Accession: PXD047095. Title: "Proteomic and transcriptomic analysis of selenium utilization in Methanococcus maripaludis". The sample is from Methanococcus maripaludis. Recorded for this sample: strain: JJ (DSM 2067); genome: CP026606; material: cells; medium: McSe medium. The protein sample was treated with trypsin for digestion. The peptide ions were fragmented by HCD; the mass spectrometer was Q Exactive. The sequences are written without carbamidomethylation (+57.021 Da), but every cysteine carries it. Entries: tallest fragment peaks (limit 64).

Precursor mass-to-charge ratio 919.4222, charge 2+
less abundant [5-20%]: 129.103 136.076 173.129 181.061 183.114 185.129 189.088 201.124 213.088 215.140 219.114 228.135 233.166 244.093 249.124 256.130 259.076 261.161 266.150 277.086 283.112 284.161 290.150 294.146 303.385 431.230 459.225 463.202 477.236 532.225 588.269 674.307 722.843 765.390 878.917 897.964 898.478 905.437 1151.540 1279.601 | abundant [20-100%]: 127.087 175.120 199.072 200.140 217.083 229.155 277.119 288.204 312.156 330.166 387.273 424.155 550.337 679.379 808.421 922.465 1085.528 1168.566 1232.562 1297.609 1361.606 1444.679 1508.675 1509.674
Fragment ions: y1 +R 175.12, y2 +L 288.20, y3 +V 387.27, y4 +Y 550.34, y5 +E 679.38, y6 +E 808.42, y7 +N 922.47, y8 +Y 1085.53, y9 +M[Oxidation] 1232.56, y10 +E 1361.61, y11 +F 1508.68, b2 +ES 217.08, b3 +I 330.17, b4 +F 477.24, y7-NH3 905.44, y9-CH4SO 1168.57, y10-CH4SO 1297.61, y11-CH4SO 1444.68, b2-H2O 199.07, b3-H2O 312.16, b4-H2O 459.23, b5-H2O 588.27, a2 189.09, int. SI-CO 173.13, int. SI-H2O 183.11, int. SI 201.12, int. IF-CO 233.17, int. NE 244.09, int. FE-CO 249.12, int. EM[Oxidation]-H2O 259.08, int. IF 261.16, int. EM[Oxidation] 277.09, int. FE 277.12, int. FEM[Oxidation] 424.16, imm Y 136.08, y11 isotope 1509.67
Best hit: ESIFEM[Oxidation]YNEEYVLR
Chance of being right: 50%
Other possibilities: ESIFEM[Oxidation]YNEEYVIR, 50%